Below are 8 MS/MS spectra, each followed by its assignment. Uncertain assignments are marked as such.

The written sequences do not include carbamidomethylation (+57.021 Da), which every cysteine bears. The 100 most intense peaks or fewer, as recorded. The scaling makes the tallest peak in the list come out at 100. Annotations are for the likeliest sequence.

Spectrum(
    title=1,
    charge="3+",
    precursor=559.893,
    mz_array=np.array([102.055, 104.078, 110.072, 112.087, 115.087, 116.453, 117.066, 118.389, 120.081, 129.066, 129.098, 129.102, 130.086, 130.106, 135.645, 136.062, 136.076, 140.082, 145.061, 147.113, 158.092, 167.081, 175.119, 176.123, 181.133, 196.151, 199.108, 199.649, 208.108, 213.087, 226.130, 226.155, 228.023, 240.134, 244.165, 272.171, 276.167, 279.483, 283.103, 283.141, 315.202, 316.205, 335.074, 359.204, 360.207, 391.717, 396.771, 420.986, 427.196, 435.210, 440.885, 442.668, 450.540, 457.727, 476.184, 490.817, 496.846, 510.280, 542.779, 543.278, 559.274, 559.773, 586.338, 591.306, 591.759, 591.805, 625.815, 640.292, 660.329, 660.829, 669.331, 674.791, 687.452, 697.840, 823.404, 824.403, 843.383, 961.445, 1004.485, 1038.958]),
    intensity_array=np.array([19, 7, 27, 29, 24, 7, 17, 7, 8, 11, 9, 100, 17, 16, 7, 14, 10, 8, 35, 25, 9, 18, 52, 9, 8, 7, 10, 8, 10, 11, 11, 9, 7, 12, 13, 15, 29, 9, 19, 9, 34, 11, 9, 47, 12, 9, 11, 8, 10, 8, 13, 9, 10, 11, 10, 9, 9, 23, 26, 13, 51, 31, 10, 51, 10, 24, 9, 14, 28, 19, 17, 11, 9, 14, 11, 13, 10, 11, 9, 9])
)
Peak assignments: nothing assigned
Peptide: no confident match
Neutral mass: 1676.657 Da

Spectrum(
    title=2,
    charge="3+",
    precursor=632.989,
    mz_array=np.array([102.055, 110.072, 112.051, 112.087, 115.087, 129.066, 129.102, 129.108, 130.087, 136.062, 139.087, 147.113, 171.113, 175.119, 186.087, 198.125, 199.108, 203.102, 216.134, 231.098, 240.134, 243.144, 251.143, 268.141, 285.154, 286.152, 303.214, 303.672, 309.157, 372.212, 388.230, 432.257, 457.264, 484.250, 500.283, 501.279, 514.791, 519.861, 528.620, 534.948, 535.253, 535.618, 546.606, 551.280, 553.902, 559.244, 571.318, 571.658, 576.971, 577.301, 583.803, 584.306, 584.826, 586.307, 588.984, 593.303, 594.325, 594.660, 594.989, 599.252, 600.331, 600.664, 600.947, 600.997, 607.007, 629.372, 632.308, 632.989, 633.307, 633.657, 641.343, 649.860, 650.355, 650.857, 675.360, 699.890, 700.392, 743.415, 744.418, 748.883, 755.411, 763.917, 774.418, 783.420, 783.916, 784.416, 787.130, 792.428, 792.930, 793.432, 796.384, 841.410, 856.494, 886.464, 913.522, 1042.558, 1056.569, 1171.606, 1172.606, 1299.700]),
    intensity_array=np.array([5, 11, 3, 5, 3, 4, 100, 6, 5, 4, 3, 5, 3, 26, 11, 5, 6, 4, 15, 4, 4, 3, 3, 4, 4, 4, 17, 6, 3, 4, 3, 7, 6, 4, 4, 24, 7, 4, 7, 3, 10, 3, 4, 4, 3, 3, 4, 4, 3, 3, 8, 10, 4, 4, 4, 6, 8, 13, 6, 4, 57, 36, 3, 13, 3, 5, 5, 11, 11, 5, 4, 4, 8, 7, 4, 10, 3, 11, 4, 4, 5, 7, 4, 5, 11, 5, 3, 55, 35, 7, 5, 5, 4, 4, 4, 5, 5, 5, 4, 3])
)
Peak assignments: nothing assigned
Peptide: unidentified
Neutral mass: 1895.945 Da

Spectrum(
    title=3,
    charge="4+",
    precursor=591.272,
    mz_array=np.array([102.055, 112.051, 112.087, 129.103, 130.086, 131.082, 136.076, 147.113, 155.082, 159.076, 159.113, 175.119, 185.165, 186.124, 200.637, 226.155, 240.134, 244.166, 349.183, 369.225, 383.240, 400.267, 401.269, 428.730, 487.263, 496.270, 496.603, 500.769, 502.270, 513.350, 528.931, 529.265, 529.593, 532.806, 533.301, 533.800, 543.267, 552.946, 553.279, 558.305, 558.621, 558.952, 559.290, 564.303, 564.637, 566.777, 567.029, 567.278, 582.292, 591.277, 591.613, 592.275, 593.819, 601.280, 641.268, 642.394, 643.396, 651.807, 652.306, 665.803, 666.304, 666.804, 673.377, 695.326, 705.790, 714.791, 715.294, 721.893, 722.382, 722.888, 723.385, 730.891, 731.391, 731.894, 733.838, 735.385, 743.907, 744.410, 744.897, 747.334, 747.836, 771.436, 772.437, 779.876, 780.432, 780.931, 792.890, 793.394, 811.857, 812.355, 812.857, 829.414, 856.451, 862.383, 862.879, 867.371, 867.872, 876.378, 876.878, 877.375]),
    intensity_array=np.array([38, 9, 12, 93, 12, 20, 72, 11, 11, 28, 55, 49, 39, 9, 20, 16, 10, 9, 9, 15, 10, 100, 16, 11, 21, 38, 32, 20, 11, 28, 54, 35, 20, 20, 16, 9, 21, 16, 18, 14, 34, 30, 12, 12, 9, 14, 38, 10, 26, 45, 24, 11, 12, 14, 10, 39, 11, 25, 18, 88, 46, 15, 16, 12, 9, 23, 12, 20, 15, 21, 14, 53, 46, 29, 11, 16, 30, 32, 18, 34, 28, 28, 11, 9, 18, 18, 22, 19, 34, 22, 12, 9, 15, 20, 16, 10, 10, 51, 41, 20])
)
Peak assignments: nothing assigned
Peptide: unidentified
Neutral mass: 2361.059 Da

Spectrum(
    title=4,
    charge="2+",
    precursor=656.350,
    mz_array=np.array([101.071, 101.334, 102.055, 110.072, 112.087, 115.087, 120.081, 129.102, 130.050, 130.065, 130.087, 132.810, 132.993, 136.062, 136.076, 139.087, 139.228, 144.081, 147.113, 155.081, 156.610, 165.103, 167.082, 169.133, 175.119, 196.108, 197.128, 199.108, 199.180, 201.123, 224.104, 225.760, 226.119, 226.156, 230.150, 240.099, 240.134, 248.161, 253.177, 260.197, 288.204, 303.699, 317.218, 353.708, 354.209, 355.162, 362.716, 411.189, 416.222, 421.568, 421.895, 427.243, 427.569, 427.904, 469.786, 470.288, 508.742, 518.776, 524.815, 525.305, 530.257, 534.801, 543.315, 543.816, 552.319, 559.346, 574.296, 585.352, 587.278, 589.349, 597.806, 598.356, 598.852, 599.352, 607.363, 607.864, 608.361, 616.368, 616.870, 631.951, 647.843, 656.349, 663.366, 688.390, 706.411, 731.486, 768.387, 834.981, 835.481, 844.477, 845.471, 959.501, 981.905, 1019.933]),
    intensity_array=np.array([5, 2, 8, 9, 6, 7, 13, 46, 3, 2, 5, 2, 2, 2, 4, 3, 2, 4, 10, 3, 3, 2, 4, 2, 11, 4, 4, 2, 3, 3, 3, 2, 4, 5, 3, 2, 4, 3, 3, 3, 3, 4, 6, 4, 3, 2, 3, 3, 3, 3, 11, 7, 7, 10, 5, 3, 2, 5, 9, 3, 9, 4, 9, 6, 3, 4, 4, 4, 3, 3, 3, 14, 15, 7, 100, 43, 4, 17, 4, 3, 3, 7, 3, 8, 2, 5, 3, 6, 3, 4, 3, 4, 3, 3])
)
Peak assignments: nothing assigned
Peptide: unknown
Neutral mass: 1310.685 Da

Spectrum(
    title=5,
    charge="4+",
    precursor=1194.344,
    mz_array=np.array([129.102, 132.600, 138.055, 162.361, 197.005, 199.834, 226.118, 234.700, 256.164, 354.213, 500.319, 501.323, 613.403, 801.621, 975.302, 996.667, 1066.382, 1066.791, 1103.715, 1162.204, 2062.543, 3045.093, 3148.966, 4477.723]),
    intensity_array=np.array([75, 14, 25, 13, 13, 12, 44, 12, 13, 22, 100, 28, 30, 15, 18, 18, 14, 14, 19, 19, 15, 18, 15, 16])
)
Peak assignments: nothing assigned
Peptide: no reliable match
Neutral mass: 4773.347 Da

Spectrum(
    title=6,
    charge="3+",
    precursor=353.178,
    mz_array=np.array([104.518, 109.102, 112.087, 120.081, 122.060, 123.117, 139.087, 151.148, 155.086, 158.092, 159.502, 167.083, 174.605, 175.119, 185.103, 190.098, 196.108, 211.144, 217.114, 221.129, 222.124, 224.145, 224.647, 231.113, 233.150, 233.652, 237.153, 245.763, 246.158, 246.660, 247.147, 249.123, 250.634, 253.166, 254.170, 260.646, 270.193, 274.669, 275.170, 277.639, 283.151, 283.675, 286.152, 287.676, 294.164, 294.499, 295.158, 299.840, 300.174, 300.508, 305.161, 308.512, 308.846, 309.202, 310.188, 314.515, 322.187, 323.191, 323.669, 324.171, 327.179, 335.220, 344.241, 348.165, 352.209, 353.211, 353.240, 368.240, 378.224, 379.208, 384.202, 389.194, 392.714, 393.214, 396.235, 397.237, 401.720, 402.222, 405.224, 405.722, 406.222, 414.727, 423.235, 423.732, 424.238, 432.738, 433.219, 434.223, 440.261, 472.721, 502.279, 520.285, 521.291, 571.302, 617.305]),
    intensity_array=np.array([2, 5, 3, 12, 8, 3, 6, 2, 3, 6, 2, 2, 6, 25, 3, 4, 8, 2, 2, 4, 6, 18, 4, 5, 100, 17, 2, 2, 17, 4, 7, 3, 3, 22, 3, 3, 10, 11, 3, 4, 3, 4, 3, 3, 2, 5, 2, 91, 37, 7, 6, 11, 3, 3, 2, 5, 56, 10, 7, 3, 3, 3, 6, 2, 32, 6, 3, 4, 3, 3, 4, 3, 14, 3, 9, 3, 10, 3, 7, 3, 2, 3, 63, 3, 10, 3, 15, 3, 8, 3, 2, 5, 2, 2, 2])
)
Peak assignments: 175.119 = y1 +R, 322.187 = y2 +F, 423.235 = y3 +T, 520.285 = y4 +P, 260.646 = y4 2+, 472.721 = y7 2+ +RTS[Phospho], 270.193 = b2 +IR, 158.092 = y1-NH3, 305.161 = y2-NH3, 405.224 = y3-H2O, 502.279 = y4-H2O, 295.158 = y5-H3PO4 2+, 253.166 = b2-NH3, 440.261 = b4-H3PO4, 112.087 = imm(R-NH3), 120.081 = imm(F), 254.170 = b2-NH3 isotope, 323.191 = y2 isotope, 406.222 = y3-H2O isotope, 424.238 = y3 isotope, 521.291 = y4 isotope
Peptide: IRTS[Phospho]PTFR
Match probability: 0.85
Could also be: IRT[Phospho]SPTFR (confidence 0.15)
These differ only in where the modification sits.
Modified residues: phosphorylation on S4
Explained intensity: 30%
Bond coverage: 6 of 7
From protein: Large ribosomal subunit protein uL23 (RPL23A, P62750)
Taxon: Homo sapiens
Neutral mass: 1056.512 Da

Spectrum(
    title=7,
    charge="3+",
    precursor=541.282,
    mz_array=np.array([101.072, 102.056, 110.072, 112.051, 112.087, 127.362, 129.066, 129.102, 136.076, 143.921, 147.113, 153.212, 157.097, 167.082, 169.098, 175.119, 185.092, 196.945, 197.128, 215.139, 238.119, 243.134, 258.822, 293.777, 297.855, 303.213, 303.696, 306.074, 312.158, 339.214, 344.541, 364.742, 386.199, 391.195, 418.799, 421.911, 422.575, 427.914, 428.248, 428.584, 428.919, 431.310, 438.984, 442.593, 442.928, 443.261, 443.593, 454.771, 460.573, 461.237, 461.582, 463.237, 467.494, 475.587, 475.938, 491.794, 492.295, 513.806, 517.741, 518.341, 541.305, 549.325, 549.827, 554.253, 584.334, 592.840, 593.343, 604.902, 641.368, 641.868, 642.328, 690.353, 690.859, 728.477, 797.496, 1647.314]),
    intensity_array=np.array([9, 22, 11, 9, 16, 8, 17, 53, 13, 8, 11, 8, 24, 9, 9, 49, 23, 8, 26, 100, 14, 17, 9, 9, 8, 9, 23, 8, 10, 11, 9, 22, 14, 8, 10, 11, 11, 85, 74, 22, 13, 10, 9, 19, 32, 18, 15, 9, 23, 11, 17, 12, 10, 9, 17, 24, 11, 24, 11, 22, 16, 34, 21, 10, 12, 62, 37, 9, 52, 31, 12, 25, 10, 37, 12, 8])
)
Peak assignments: 175.119 = y1 +R, 303.213 = y2 +K, 431.310 = y3 +K, 518.341 = y4 +S, 728.477 = y6 +PI, 364.742 = y6 2+, 690.353 = y12 2+, 460.573 = y12 3+, 243.134 = b2 +EI, 797.496 = y7-H3PO4, 513.806 = y9-H3PO4 2+, 549.325 = y10-H3PO4 2+, 592.840 = y11-H3PO4 2+, 641.368 = y12-H3PO4 2+, 102.056 = a1, 215.139 = a2, 157.097 = PS-CO internal, 167.082 = PS-H2O internal, 185.092 = PS internal, 101.072 = imm(Q), 112.087 = imm(R-NH3), 549.827 = y10-H3PO4 2+ isotope, 593.343 = y11-H3PO4 2+ isotope, 641.868 = y12-H3PO4 2+ isotope, 690.859 = y12 2+ isotope
Peptide: EIPSATQS[Phospho]PISKKR
Match probability: 0.95
Modified residues: phosphorylation on S8
Explained intensity: 46%
Bond coverage: 6 of 13
From protein: Myb-binding protein 1A (MYBBP1A, Q9BQG0)
Taxon: Homo sapiens
Neutral mass: 1620.824 Da

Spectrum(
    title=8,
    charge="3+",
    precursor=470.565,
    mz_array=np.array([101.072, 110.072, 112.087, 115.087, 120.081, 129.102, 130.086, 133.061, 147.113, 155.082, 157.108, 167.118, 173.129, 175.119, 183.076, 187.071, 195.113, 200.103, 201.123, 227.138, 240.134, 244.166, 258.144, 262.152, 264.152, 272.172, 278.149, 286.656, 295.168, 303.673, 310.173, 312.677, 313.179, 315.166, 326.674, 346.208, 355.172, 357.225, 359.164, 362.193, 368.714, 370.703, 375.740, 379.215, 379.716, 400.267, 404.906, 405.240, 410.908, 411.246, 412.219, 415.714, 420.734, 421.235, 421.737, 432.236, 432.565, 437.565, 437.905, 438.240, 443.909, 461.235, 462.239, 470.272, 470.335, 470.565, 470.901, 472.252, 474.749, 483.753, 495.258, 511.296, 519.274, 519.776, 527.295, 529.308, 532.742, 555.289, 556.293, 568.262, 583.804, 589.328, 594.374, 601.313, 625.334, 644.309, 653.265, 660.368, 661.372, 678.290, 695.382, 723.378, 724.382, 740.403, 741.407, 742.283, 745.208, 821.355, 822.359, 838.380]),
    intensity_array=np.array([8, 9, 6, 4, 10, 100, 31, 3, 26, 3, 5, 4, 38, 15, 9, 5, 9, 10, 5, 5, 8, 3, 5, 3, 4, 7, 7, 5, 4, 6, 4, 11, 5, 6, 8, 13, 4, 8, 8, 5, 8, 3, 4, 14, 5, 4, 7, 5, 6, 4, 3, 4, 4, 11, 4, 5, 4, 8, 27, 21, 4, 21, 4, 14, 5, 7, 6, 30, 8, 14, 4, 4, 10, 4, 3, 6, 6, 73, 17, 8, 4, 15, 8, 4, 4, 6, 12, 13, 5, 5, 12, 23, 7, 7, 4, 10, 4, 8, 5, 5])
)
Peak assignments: nothing assigned
Peptide: unassigned
Neutral mass: 1408.673 Da

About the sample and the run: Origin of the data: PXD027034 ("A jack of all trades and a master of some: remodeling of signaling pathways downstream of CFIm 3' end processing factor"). Source species: Homo sapiens. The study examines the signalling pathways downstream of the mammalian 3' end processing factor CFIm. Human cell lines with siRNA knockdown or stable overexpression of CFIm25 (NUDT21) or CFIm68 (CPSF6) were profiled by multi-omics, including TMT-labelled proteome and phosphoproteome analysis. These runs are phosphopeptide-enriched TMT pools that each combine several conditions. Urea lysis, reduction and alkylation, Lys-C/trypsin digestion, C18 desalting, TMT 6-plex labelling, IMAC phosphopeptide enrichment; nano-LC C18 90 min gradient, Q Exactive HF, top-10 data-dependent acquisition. Data acquired on Q Exactive HF.